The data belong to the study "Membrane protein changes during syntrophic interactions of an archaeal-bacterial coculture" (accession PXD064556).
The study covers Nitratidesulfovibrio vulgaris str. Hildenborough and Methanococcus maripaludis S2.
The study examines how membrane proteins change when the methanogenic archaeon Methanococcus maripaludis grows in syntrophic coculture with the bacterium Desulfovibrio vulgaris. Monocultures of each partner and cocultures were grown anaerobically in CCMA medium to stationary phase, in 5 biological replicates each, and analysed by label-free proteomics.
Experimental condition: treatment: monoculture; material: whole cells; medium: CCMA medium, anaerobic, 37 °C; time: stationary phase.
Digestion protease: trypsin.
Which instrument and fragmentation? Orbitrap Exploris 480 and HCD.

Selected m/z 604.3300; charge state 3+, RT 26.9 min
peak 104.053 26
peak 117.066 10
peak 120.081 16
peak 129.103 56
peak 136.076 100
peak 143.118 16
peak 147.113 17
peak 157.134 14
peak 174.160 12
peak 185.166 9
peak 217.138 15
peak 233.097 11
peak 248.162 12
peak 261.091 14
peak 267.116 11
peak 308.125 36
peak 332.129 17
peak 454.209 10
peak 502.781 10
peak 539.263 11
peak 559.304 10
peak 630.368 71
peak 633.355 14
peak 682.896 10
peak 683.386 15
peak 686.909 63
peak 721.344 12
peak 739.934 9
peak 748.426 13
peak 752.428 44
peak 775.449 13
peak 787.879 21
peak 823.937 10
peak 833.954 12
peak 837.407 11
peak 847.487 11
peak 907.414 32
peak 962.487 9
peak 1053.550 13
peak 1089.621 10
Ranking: {"SGYMIGIELVKDKETK": "99%"}
Mods: none
Chemical formula: C80H135N19O26S
Error: +7.5 ppm
Cleavages seen: 9 of 15
Protein match: Adenosylmethionine-8-amino-7-oxononanoate aminotransferase (bioA, Q6LYX0)
Order not fixed by the main ion series: S1-G2, G6-I7, E8-L9, K11-E14
Interpreted peaks: {"147.11": "y(1)", "248.16": "y(2)", "748.43": "y(6)", "847.49": "y(7)", "1089.62": "y(9)", "630.37": "y(11)^2+", "686.91": "y(12)^2+", "752.43": "y(13)^2+", "833.95": "y(14)^2+", "308.13": "b(3)", "129.10": "y(1)-H2O", "823.94": "b(15)-H2O^2+", "117.07": "a(2)", "104.05": "M immonium", "136.08": "Y immonium"}